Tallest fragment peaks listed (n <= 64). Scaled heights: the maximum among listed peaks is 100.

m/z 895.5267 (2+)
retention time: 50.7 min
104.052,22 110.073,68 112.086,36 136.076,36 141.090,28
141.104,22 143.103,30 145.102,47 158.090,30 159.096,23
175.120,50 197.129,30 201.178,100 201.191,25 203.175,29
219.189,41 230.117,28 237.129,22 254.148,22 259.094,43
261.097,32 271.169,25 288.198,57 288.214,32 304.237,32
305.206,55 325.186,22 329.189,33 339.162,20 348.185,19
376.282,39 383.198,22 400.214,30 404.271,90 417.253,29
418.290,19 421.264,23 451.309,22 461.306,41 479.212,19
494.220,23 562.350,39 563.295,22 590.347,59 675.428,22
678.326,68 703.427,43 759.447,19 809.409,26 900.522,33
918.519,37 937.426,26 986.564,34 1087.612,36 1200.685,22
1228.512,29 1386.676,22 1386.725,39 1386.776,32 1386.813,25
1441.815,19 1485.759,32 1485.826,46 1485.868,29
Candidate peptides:
#1 [iTRAQ8plex]-VGELTNLTQIELR | 99%
Modifications: an iTRAQ 8-plex tag on the N-terminus
Elemental formula: C71[13C]7H136N21[15N]O25
Calculated monoisotopic mass: 1789.0252 Da
Error: +7.6 ppm
Matched intensity: 33%
Cleavages seen: 10 of 12
Measured neutral mass: 1789.039 Da
Stretches of unproven order: T8-I10
Explained peaks:
104.052,22(unknown) 110.073,68(unknown) 112.086,36(imm. R-NH3) 136.076,36(unknown) 141.090,28(unknown)
141.104,22(unknown) 143.103,30(unknown) 145.102,47(unknown) 158.090,30(y1-NH3) 159.096,23(unknown)
175.120,50(y1) 197.129,30(unknown) 201.178,100(unknown) 201.191,25(unknown) 203.175,29(unknown)
219.189,41(unknown) 230.117,28(unknown) 237.129,22(unknown) 254.148,22(unknown) 259.094,43(unknown)
261.097,32(unknown) 271.169,25(unknown) 288.198,57(y2) 288.214,32(unknown) 304.237,32(unknown)
305.206,55(unknown) 325.186,22(unknown) 329.189,33(unknown) 339.162,20(unknown) 348.185,19(unknown)
376.282,39(a1) 383.198,22(unknown) 400.214,30(y3-NH3) 404.271,90(unknown) 417.253,29(y3)
418.290,19(unknown) 421.264,23(unknown) 451.309,22(unknown) 461.306,41(b2) 479.212,19(unknown)
494.220,23(unknown) 562.350,39(a3) 563.295,22(unknown) 590.347,59(b3) 675.428,22(unknown)
678.326,68(unknown) 703.427,43(b4) 759.447,19(y6) 809.409,26(unknown) 900.522,33(b6-H2O)
918.519,37(b6) 937.426,26(unknown) 986.564,34(y8) 1087.612,36(y9) 1200.685,22(y10)
1228.512,29(unknown) 1386.676,22(unknown) 1386.725,39(unknown) 1386.776,32(y12) 1386.813,25(unknown)
1441.815,19(unknown) 1485.759,32(unknown) 1485.826,46(b11-NH3) 1485.868,29(unknown)

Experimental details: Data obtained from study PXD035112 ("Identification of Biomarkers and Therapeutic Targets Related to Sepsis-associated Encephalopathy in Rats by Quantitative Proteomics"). Organism of origin: Rattus norvegicus. Experimental condition: strain: Sprague-Dawley; material: whole brain tissue; time: 24 h after surgery; mixed groups: cecal ligation and puncture sepsis and sham surgery. Proteolytic enzyme: trypsin. The measurements were made on TripleTOF 5600.